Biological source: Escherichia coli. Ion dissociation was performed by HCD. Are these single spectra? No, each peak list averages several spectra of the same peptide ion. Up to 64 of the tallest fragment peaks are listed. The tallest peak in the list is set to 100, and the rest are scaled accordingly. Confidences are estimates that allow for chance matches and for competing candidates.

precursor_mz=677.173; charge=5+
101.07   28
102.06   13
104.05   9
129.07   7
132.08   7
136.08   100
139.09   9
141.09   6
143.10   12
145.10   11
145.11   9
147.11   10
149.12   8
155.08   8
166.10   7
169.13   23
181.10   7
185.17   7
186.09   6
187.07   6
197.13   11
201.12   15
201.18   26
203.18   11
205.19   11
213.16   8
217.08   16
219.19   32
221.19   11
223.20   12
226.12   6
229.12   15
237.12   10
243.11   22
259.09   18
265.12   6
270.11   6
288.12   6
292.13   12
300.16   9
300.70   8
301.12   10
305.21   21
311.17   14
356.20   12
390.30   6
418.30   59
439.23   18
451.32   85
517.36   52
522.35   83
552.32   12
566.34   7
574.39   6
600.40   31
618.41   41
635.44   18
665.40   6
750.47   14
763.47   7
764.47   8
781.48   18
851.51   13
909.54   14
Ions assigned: {"451.32": "y1 +K(itraq8)", "522.35": "y2 +A", "635.44": "y3 +I", "750.47": "y4 +D", "851.51": "y5 +T", "418.30": "b1 +(itraq8)-L", "517.36": "b2 +V", "618.41": "b3 +T", "781.48": "b4 +Y", "909.54": "b5 +Q", "600.40": "b3-H2O", "763.47": "b4-H2O", "390.30": "a1", "169.13": "int PV-CO", "185.17": "int LV-CO", "186.09": "int GQ", "187.07": "int DA", "197.13": "int PV", "201.12": "int VT", "213.16": "int LV", "217.08": "int TD", "226.12": "int QP", "229.12": "int VE", "237.12": "int TY-CO", "243.11": "int NQ", "265.12": "int TY", "270.11": "int TDA-H2O", "288.12": "int TDA", "292.13": "int YQ", "300.16": "int VEA", "301.12": "int N(deam)GQ", "311.17": "int PVN", "356.20": "int NQI", "439.23": "int QPVN", "552.32": "int PVNQI", "665.40": "int PVNQIL", "101.07": "imm(Q)", "102.06": "imm(E)", "136.08": "imm(Y)", "305.21": "whole tag"}
Best hit: (itraq8)-LVTYQTDAN(deam)GQPVNQILVEAATDIAK(itraq8) - likely, 80% or (itraq8)-LVTYQTDANGQPVN(deam)QILVEAATDIAK(itraq8) - long shot, 10%
The peaks do not settle the modification site.
Source protein: Succinate--CoA ligase [ADP-forming] subunit beta (sucC, P0A836)